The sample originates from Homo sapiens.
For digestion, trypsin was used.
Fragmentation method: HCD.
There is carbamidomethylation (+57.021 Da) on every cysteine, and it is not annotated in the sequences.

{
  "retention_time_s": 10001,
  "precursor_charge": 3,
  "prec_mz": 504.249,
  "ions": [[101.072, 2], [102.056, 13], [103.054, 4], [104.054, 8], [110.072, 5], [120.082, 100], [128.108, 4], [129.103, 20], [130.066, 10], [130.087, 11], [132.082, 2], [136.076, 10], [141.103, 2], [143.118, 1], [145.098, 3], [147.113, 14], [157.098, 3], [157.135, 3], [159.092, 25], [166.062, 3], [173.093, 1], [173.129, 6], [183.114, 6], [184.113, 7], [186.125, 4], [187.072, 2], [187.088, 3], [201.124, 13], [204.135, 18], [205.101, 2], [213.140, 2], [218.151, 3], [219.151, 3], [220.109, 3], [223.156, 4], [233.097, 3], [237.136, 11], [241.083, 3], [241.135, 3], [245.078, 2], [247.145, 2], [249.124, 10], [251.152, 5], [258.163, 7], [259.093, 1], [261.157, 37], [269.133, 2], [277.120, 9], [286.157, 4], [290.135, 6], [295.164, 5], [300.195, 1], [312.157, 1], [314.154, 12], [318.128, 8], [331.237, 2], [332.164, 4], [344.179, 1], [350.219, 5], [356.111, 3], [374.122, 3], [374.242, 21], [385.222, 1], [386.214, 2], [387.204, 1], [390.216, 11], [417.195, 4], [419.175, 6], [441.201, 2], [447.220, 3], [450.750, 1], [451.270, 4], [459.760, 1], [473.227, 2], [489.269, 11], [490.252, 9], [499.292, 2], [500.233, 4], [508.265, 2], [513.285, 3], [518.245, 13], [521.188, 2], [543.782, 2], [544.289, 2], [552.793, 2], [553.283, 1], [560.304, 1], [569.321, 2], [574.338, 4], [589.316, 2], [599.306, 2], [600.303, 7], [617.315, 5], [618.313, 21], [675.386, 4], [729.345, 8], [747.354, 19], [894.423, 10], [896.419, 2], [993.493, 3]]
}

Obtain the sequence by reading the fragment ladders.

The 3+ precursor ion, m/z 504.249, has neutral mass 1509.725 Da.

The y-ion series, read from the C-terminus, with a start of 19.018 (water plus a proton):
y1 147.113: +128.095 = K
y2 204.135: +57.022 = G
y3 261.157: +57.022 = G
y4 374.242: +113.085 = L/I
y5 489.269: +115.027 = D
y6 618.313: +129.044 = E
y7 747.354: +129.041 = E
y8 894.423: +147.069 = F
y9 993.493: +99.070 = V
MH+ minus the last y ion: 517.24 = an open gap

b ladder (N-terminus first), start = proton (1.007):
b2 201.124: +200.117 = a gap that may be L/I + S, or T + V (this step gives no order)
b3 332.164: +131.040 = M
b4 518.245: +186.081 = W
b5 617.315: +99.070 = V

So far the sequence reads [200.117 Da]MWVFEEDLGGK, with masses in place of the unread parts. Mass does not tell L from I, so L stands for either.

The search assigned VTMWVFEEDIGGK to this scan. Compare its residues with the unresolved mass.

VT accounts for the 200.117 gap (calc. 200.116).
Whole peptide: calculated 1509.717 Da, measured 1509.725.

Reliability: 0.99
Marked peaks: immonium E at 102.056 | immonium M at 104.054 | immonium F at 120.082 | y1-H2O at 129.103 | y1-NH3 at 130.087 | y1 at 147.113 | immonium W at 159.092 | a2 at 173.129 | b2-H2O at 183.114 | y2-H2O at 186.125 | b2 at 201.124 | y2 at 204.135 | internal TM-CO at 205.101 | internal VF-CO at 219.151 | internal TM at 233.097 | internal EE-H2O at 241.083 | internal ED at 245.078 | internal VF at 247.145 | internal FE-CO at 249.124 | internal WV-CO at 258.163 | internal EE at 259.093 | y3 at 261.157 | internal FE at 277.120 | internal WV at 286.157 | internal MW-CO at 290.135 | b3-H2O at 314.154 | internal MW at 318.128 | b3 at 332.164 | internal EED-H2O at 356.111 | internal EED at 374.122 | y4 at 374.242 | internal MWV at 417.195 | internal TMW at 419.175 | y5 at 489.269 | a4 at 490.252 | b4-H2O at 500.233 | b4 at 518.245 | internal FEED at 521.188 | a5 at 589.316 | b5-H2O at 599.306 | y6-H2O at 600.303 | b5 at 617.315 | y6 at 618.313 | y7-H2O at 729.345 | y7 at 747.354 | y8 at 894.423 | y9 at 993.493